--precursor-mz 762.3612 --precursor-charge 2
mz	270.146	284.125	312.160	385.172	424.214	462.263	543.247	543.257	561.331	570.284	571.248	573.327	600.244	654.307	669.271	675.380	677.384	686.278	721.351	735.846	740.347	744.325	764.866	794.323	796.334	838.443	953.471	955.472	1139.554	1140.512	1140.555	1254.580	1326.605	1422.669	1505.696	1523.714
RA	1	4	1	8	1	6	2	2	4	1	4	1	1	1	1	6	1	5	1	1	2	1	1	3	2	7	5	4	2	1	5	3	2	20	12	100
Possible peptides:
#1 TPADWDYNVSVTR 99%
Modified residues: none | Share of listed intensity explained: 81% | Bonds covered: 8 of 12 | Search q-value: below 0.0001 | Taxon: Brucella abortus | Observed mass: 1522.708 Da
Identified fragments:
* 270.146 = b(3)
* 284.125 = int PAD
* 385.172 = b(4)
* 462.263 = y(4)
* 543.257 = a(5)
* 561.331 = y(5)
* 570.284 = y(9)(2+)
* 571.248 = b(5)
* 654.307 = y(11)-H2O(2+)
* 675.380 = y(6)
* 686.278 = b(6)
* 838.443 = y(7)
* 953.471 = y(8)
* 1139.554 = y(9)
* 1254.580 = y(10)
* 1422.669 = y(12)
* 1523.714 = prec

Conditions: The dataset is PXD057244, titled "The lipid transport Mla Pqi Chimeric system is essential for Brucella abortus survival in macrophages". The sample analysed here came from Brucella abortus. Sample details: material: cell lysate; extract: Strep-tag affinity pull-down of MpcA (MagStrep XT beads). Enzymatic digestion was performed using trypsin. Acquired on timsTOF Pro.